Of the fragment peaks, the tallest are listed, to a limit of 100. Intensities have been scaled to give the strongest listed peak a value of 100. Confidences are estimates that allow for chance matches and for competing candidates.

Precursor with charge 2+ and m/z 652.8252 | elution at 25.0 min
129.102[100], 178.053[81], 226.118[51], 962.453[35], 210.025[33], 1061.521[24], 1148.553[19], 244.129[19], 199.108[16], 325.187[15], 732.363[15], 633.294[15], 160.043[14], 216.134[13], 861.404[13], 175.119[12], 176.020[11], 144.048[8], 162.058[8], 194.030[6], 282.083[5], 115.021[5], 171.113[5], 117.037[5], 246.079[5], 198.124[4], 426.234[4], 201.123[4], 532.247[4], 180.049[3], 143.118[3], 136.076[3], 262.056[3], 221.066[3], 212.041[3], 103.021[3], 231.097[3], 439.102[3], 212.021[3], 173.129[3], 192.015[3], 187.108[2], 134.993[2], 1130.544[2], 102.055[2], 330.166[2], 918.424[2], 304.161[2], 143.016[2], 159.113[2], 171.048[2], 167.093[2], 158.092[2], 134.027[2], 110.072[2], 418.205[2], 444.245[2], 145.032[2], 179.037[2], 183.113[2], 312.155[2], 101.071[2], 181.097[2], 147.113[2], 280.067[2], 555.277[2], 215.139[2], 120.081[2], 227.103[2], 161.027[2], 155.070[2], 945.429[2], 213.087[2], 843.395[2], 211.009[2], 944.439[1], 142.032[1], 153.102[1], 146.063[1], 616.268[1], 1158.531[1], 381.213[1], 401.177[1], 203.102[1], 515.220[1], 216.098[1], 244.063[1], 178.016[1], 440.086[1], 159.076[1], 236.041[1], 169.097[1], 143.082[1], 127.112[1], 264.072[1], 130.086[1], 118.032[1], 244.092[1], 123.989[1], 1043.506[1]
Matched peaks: 175.119 [y1 +R]; 304.161 [y2 +E]; 418.205 [y3 +N]; 532.247 [y4 +N]; 633.294 [y5 +T]; 732.363 [y6 +V]; 861.404 [y7 +E]; 962.453 [y8 +T]; 1061.521 [y9 +V]; 1148.553 [y10 +S]; 244.129 [b2 +[Carbamidomethyl]-VS]; 444.245 [b4 +VT]; 158.092 [y1-NH3]; 401.177 [y3-NH3]; 515.220 [y4-NH3]; 616.268 [y5-NH3]; 843.395 [y7-H2O]; 944.439 [y8-H2O]; 945.429 [y8-NH3]; 1043.506 [y9-H2O]; 226.118 [b2-H2O]; 325.187 [b3-H2O]; 426.234 [b4-H2O]; 555.277 [b5-H2O]; 129.102 [a1]; 216.134 [a2]; 159.113 [int. SV-CO]; 169.097 [int. SV-H2O]; 173.129 [int. VT-CO]; 183.113 [int. VT-H2O]; 187.108 [int. SV]; 201.123 [int. VT]; 203.102 [int. TE-CO]; 213.087 [int. TE-H2O]; 216.098 [int. TN]; 231.097 [int. TE]; 244.092 [int. NE]; 312.155 [int. VTE-H2O]; 330.166 [int. VTE]; 102.055 [Imm-E]
Suggested sequence: [Carbamidomethyl]-VSVTEVTNNER
Estimated confidence: 0.85
Formula: C52H89N17O22
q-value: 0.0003
Residues whose order the peaks leave open: none

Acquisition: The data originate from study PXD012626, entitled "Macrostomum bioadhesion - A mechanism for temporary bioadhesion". The sample analysed here came from Macrostomum lignano. The digest was prepared with trypsin. These are HCD spectra acquired on Q Exactive.